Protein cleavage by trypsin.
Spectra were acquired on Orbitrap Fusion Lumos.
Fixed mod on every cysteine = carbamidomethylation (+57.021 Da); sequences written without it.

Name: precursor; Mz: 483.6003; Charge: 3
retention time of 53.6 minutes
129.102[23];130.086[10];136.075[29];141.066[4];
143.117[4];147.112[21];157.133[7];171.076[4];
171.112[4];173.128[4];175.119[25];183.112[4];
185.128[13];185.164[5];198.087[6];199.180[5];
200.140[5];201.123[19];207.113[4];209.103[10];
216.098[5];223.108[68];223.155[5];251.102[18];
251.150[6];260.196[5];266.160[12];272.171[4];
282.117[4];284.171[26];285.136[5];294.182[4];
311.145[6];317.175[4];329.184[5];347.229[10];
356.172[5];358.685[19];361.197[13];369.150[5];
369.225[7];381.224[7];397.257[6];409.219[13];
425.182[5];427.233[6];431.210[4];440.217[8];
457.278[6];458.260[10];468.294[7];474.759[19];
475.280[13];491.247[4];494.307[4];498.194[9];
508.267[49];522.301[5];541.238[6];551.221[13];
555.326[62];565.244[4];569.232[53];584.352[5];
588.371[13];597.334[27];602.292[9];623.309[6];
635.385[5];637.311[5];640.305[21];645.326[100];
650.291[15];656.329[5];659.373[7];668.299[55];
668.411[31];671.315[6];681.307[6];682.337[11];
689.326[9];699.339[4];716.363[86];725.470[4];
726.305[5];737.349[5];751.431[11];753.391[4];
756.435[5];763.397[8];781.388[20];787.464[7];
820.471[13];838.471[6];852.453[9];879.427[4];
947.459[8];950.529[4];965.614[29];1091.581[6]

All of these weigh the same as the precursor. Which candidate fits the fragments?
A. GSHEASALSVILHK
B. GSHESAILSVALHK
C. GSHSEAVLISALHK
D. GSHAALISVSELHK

C. For the b and y ions, the match counts are 6 for A, 9 for B, 14 for C and 5 for D.

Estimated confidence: 99%
Assigned peaks: [(129.102, "y_1-18"), (130.086, "y_1-17"), (147.112, "y_1"), (266.160, "y_2-18"), (282.117, "b_3"), (284.171, "y_2"), (369.150, "b_4"), (397.257, "y_3"), (409.219, "internal-SALH"), (468.294, "y_4"), (491.247, "b_10^2"), (498.194, "b_5"), (541.238, "a_6"), (551.221, "b_6-18"), (555.326, "y_5"), (569.232, "b_6"), (584.352, "y_11^2"), (640.305, "a_7"), (650.291, "b_7-18"), (668.299, "b_7"), (668.411, "y_6"), (753.391, "a_8"), (781.388, "b_8")]
Apparently also in the isolation window: SYAHFWR (2+, m/z 483.73): y_1 175.119, b_2 251.102, y_2 361.197, y_3 508.267, y_4 645.326, y_5 716.363, y_6 879.427